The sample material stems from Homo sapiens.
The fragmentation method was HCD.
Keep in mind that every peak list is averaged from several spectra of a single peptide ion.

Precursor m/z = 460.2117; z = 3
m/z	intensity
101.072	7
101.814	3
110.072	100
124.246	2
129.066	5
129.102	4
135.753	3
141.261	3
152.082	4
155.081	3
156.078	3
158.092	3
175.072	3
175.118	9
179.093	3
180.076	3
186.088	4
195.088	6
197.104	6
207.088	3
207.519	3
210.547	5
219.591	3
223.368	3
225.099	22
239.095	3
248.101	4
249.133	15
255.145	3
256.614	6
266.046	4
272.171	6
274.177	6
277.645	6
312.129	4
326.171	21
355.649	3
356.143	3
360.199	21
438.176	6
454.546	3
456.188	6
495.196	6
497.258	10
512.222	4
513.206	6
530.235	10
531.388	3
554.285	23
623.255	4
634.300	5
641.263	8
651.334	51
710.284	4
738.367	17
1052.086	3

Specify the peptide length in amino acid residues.
Number of residues: 14.

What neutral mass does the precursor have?
1377.613 Da, calculated as (m/z − 1.00728) × 3.

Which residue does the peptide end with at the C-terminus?
R (arginine).

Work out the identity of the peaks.
y1 (175.118); y3 (360.199); y4 (497.258); y4++ (249.133); y5 (554.285); y5++ (277.645); y6 (651.334); y6++ (326.171); y7 (738.367); b2 (225.099); b3 (312.129); b5 (456.188); b6 (513.206); b7 (641.263); y1-NH3 (158.092); y6-NH3 (634.300); b2-H2O (207.088); b5-H2O (438.176); b5-H2O++ (219.591); b6-H2O (495.196); b6-H2O++ (248.101); b7-H2O (623.255); b8-H2O (710.284); b8-H2O++ (355.649); b8-NH3++ (356.143); a2 (197.104); int PG (155.081); int SS (175.072); int GQ (186.088); int GH (195.088); immonium Q (101.072); immonium H (110.072)

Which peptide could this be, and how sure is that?
HSSGSGQSPGHGQR
Match probability: 0.99

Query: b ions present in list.
b2, b3, b5, b6 and b7.

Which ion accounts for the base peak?
m/z 110.072 is labelled immonium H, which refers to the immonium ion of histidine.